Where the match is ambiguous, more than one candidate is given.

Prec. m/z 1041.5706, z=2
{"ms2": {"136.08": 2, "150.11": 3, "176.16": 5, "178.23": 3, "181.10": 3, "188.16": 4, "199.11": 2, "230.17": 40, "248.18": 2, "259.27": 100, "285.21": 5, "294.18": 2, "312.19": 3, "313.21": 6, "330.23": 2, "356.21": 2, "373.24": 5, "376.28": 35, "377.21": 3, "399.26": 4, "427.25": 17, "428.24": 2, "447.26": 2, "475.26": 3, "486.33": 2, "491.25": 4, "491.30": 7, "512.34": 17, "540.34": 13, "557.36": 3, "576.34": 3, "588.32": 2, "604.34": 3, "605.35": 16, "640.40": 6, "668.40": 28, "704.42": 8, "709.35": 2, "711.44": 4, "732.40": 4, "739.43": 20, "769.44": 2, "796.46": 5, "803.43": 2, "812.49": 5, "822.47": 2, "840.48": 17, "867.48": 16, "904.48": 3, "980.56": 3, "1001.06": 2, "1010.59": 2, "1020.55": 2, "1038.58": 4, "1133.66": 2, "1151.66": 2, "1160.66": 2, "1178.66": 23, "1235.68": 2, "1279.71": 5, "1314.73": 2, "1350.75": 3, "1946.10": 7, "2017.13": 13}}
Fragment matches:
376.28,y1
491.30,y2
605.35,y3
704.42,y4
867.48,y5
980.56,y6
1178.66,y8
1279.71,y9
1350.75,y10
796.46,y12++
377.21,b1
491.25,b2
604.34,b3
732.40,b4
803.43,b5
904.48,b6
588.32,y3-NH3
1160.66,y8-H2O
427.25,b2-CH4SO
540.34,b3-CH4SO
668.40,b4-CH4SO
739.43,b5-CH4SO
840.48,b6-CH4SO
1038.58,b8-CH4SO
1151.66,b9-CH4SO
1314.73,b10-CH4SO
576.34,a3
294.18,int. PTI-H2O
312.19,int. PTI
475.26,int. PTIY
136.08,Y immonium
230.17,whole tag
Suggested sequence: (tmt)-M(ox)NIQATPTIYVNDK(tmt)
Probability correct: 0.99
Chemical formula: C86[13C]8H154N20[15N]2O28S; Share of listed intensity explained: 58%; Cleavages seen: 12 of 13; Protein match: Disulfide bond formation protein D (bdbD, O32218)

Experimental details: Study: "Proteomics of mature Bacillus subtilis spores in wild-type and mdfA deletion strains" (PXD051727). Sample species: Bacillus subtilis PY79. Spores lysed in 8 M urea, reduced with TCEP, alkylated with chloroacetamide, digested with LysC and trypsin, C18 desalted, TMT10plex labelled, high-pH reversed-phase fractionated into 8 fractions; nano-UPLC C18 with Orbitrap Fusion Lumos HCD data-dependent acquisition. Sample conditions: strain: PY79; material: mature spores; extract: high pH reversed-phase peptide fraction; fraction: 4. The digesting enzyme was trypsin.